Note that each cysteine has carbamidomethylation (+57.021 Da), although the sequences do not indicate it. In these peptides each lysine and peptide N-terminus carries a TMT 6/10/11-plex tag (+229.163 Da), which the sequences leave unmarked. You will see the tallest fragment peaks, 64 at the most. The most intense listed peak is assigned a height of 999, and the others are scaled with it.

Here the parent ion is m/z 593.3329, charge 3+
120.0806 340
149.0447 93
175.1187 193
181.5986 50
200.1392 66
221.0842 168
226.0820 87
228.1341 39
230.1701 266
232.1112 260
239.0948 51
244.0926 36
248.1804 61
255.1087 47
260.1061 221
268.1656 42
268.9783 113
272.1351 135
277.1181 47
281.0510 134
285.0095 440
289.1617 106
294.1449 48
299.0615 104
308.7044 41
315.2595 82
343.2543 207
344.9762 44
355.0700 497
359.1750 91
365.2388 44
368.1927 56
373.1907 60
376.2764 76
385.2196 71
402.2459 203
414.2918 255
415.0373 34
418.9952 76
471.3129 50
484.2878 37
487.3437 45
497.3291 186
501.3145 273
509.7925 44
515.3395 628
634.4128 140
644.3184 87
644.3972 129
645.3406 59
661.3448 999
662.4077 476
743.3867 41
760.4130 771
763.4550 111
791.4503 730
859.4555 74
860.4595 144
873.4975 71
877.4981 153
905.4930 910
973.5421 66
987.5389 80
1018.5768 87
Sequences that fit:
1. IATFENIVCVLNR: high, 99%
Molecular formula: C76[13C]4H133N20[15N]O22S
Calculated mass: 1776.9759 Da
Error: +0.5 ppm
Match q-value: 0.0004
Taxon: Rattus norvegicus
Measured neutral mass: 1776.977 Da
Identified fragments: 661.3448 (y5+); 905.4930 (b6+); 760.4130 (y6+); 791.4503 (b5+); 515.3395 (b3+); 662.4077 (b4+); 120.0806 (Imm-F); 501.3145 (y4+); 230.1701 (tag ion); 232.1112 (int. VC-CO); 414.2918 (b2+); 260.1061 (int. VC); 343.2543 (b1+); 402.2459 (y3+); 175.1187 (y1+); 497.3291 (b3-H2O+); 877.4981 (a6+); 634.4128 (a4+); 272.1351 (y2-NH3+); 644.3972 (b4-H2O+); 763.4550 (a5+); 289.1617 (y2+); 359.1750 (int. VCV); 226.0820 (int. EN-H2O); 644.3184 (y5-NH3+); 1018.5768 (b7+); 315.2595 (a1+); 987.5389 (y8+); 385.2196 (y3-NH3+); 873.4975 (y7+); 200.1392 (int. NI-CO); 373.1907 (int. IVC); 277.1181 (int. FE); 487.3437 (a3+); 743.3867 (y6-NH3+); 228.1341 (int. NI); 484.2878 (y4-NH3+); 244.0926 (int. EN)

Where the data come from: The analysed material came from Rattus norvegicus. Experimental condition: material: whole brain. The protease here was trypsin. Spectra were acquired by HCD fragmentation; the instrument was Orbitrap Fusion.